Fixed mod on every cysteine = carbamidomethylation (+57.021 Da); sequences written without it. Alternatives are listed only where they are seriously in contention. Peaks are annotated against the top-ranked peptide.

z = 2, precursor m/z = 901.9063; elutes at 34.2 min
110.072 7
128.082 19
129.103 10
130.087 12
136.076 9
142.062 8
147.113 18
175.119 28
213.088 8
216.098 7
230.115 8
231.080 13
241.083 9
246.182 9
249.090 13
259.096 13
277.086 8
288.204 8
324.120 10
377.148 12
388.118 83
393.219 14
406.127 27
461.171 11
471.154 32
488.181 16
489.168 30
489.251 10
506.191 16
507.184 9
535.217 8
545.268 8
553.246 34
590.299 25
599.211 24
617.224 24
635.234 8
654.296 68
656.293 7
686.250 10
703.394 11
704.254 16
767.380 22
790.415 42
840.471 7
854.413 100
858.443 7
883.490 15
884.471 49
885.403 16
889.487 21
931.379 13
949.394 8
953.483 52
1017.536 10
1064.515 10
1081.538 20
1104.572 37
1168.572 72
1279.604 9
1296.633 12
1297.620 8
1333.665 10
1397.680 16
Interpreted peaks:
854.413 y7
388.118 b3-H2O
1168.572 y10
654.296 y5
953.483 y8
790.415 y7-CH4SO
1104.572 y10-CH4SO
553.246 y4
489.168 b4-H2O
406.127 b3
590.299 y5-CH4SO
617.224 b5-H2O
767.380 y6
889.487 y8-CH4SO
1081.538 y9
147.113 y1
1397.680 y12
704.254 b6-H2O
885.403 b8-CH4SO
506.191 internal-EM[Oxidation]TQ
393.219 y3
931.379 b8-H2O
231.080 internal-M[Oxidation]T-H2O
249.090 internal-M[Oxidation]T
259.096 b2
377.148 internal-M[Oxidation]TQ
1296.633 y11
130.087 y1-NH3
129.103 y1-H2O
1017.536 y9-CH4SO
489.251 y4-CH4SO
1064.515 y9-NH3
1279.604 y11-NH3
246.182 y2
241.083 b2-H2O
277.086 internal-EM[Oxidation]
949.394 b8
635.234 b5
230.115 internal-TQ
216.098 internal-QS
Rank 1: EEM[Oxidation]TQSQVSITCM[Oxidation]VK
Confidence: 99%
Error: +4.7 ppm
Share of listed intensity explained: 74%
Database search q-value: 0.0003

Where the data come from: This sample is of Homo sapiens origin. Anti-Flag immunoprecipitation with Flag peptide elution, SDS-PAGE with Coomassie staining, in-gel trypsin digestion (GluC for the kinase assay), LC-MS/MS on an Orbitrap Elite. Sample conditions: strain: BT-549; material: cells; genotype: Flag-STING expression; treatment: anti-Flag immunoprecipitation. The protease here was trypsin. The instrument in this experiment was LTQ Orbitrap Elite; ions were fragmented by HCD.